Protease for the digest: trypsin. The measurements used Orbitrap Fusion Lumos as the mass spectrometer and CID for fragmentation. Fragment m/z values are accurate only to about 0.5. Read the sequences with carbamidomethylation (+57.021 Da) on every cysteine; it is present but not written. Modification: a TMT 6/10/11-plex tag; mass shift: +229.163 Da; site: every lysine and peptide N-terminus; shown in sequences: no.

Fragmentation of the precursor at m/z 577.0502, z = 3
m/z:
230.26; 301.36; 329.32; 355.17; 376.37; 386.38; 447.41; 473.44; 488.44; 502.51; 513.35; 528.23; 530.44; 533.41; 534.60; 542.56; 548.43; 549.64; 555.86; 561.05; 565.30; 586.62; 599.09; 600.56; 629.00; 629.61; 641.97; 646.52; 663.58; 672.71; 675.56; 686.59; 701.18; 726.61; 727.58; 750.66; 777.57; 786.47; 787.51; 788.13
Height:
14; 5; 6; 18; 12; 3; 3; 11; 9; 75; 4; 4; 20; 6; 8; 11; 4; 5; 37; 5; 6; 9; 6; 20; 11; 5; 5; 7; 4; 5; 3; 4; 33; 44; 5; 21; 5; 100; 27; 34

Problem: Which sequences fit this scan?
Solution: VGFLKPVGPK [almost certain]

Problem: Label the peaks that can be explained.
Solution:
- 301.36: a1
- 329.32: b1
- 376.37: y1
- 386.38: b2
- 473.44: y2
- 502.51: b5²⁺
- 530.44: y3
- 533.41: b3
- 542.56: y6²⁺
- 599.09: y7²⁺
- 600.56: b7²⁺
- 629.00: b8²⁺
- 646.52: b4
- 672.71: y8²⁺
- 701.18: y9²⁺
- 726.61: y5
- 727.58: y5+i

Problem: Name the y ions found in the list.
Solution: y1, y2, y3, y5, y6, y7, y8 and y9.

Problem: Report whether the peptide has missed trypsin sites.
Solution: Missed sites: 0.

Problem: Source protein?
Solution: FYN-binding protein 1 (FYB1, O15117), residues 107 to 116.

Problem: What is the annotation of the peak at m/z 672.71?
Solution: The ion at m/z 672.71 is y8²⁺, corresponding to the last 8 residues (FLKPVGPK), charge 2+.